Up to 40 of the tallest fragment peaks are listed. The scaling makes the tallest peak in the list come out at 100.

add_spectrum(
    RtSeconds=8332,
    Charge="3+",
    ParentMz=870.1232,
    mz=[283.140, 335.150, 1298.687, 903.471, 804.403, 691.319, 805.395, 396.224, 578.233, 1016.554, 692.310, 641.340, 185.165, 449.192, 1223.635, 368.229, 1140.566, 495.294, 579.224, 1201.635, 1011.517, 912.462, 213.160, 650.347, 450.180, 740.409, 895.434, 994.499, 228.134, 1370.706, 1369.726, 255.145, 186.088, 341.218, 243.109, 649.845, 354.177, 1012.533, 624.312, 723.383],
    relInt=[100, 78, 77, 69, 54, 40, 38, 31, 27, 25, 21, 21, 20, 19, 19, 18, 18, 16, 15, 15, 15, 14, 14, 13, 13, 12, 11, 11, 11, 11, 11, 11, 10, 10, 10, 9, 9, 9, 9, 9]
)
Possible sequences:
1) LVQNWVDGVEVAPGQIVLLENC(+57.02)R - near certain
Theoretical neutral mass: 2607.3479 Da | Matched intensity: 84% | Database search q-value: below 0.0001 | Protein match: Phosphoglycerate kinase (pgk2, Q1LR39) | Protein positions: 117-139 | Taxon: Cupriavidus metallidurans | Order taken from the database: L1-V2, N4-W5, D7-G8, G14-Q15, C22-R23
Explained peaks:
internal PGQ: 283.140
y2: 335.150
y11: 1298.687
y7: 903.471
y6: 804.403
y5: 691.319
internal PGQI: 396.224
y4: 578.233
y8: 1016.554
b5: 641.340
a2: 185.165
y3: 449.192
b10: 1140.566
internal PGQIV: 495.294
y10: 1201.635
b9: 1011.517
b8: 912.462
b2: 213.160
y11 2+ iso1: 650.347
b6: 740.409
b8-NH3: 895.434
b9-NH3: 994.499
internal VQ: 228.134
y12: 1369.726
internal GQ: 186.088
b3: 341.218
internal QN: 243.109
y11 2+: 649.845
internal APGQ: 354.177
b5-NH3: 624.312
b6-NH3: 723.383

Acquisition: Sample origin: Cupriavidus metallidurans CH34. Conditions of this sample: medium: Tris-buffered mineral salt medium with sodium gluconate. Protease for the digest: trypsin. Recorded with HCD fragmentation (instrument: Orbitrap Exploris 480).